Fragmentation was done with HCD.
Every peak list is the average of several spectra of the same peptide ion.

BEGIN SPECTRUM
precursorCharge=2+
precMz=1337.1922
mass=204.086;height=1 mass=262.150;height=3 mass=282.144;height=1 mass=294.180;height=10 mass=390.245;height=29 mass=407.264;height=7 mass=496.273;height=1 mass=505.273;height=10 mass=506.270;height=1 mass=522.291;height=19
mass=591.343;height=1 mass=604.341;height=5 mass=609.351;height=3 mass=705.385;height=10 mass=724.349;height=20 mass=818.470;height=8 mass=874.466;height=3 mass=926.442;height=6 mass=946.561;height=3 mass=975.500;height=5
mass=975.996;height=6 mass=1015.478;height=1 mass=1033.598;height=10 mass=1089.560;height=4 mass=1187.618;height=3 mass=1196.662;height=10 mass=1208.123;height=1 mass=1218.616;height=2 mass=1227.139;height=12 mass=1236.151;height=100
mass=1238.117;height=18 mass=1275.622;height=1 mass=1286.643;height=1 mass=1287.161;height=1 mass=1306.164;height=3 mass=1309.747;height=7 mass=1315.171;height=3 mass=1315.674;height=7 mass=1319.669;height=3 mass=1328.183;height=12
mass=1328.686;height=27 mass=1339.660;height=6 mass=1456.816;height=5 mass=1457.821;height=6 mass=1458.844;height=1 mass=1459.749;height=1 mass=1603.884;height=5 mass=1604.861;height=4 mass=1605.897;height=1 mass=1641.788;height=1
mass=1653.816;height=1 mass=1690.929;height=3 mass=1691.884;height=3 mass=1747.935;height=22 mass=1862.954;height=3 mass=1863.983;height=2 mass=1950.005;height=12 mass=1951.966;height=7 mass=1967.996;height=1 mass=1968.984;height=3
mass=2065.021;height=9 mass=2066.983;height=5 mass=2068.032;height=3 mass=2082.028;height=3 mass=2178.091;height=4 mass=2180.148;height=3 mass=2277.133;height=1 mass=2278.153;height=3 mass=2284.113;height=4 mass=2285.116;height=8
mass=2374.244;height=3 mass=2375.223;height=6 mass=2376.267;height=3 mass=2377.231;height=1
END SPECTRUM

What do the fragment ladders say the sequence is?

Neutral precursor mass: 2672.370 Da, from m/z 1337.1922 at charge 2+.

Here is the y series, read from the C-terminus and starting from water plus a proton (19.018):
y2 262.150: +243.132 = possibly D + K, or R + S
y3 390.245: +128.095 = K
y4 505.273: +115.028 = D
y5 604.341: +99.068 = V
y6 705.385: +101.044 = T
y7 818.470: +113.085 = L/I
y8 946.561: +128.091 = K
y9 1033.598: +87.037 = S
y10 1196.662: +163.064 = Y
y11 1309.747: +113.085 = L/I
y12 1456.816: +147.069 = F
y13 1603.884: +147.068 = F
y14 1690.929: +87.045 = S
y15 1747.935: +57.006 = G
y16 1862.954: +115.019 = D
y17 1950.005: +87.051 = S
y18 2065.021: +115.016 = D
y19 2178.091: +113.070 = L/I
How far from the last y ion to MH+? 495.29 = an unresolved gap

b series, read from the N-terminus, starting from a proton (1.007):
b ion 496.273: +495.266 = an unresolved gap
b ion 609.351: +113.078 = L/I
b ion 926.442: +317.091 = an unresolved gap
b ion 1968.984: +1042.542 = an unresolved gap
b ion 2284.113: +315.129 = possibly E + W
Last b ion to MH+ minus water: 371.25 = an unresolved gap

From these steps alone: (495.266 Da)LDSDGSFFLYSKLTVDK(243.132 Da). L stands for leucine or isoleucine, which have the same mass.

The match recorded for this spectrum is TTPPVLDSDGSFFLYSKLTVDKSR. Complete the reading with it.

Gap 495.266 -> TTPPV (495.269)
Gap 243.132 -> SR (243.133)
The peptide's calculated mass is 2672.370 Da.

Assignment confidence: 99%
Peak labels: y(2) = 262.150; y(3) = 390.245; y(4) = 505.273; y(5) = 604.341; y(6) = 705.385; y(7) = 818.470; y(8) = 946.561; y(9) = 1033.598; y(10) = 1196.662; y(11) = 1309.747; y(12) = 1456.816; y(13) = 1603.884; y(14) = 1690.929; y(15) = 1747.935; y(15)^2 = 874.466; y(16) = 1862.954; y(17) = 1950.005; y(17)^2 = 975.500; y(18) = 2065.021; y(19) = 2178.091; y(19)^2 = 1089.560; y(20) = 2277.133; y(21) = 2374.244; y(21)^2 = 1187.618; y(22)^2 = 1236.151; y(23)^2 = 1286.643; b(5) = 496.273; b(6) = 609.351; b(9) = 926.442; b(18) = 1968.984; b(21) = 2284.113; y(22)-H2O^2 = 1227.139; b(3)-H2O = 282.144; b(6)-H2O = 591.343; b(18)-NH3 = 1951.966; b(18)-H2O^2 = 975.996; parent-H2O^2 = 1328.183; parent-NH3^2 = 1328.686; internal PPV = 294.180; internal PPVL = 407.264; internal PPVLD = 522.291; y(4) isotope = 506.270; y(23)^2 isotope = 1287.161; y(12) isotope = 1457.821; y(12) 2nd isotope = 1458.844; y(13) isotope = 1604.861; y(16) isotope = 1863.983; y(20) isotope = 2278.153; b(21) isotope = 2285.116; y(21) isotope = 2375.223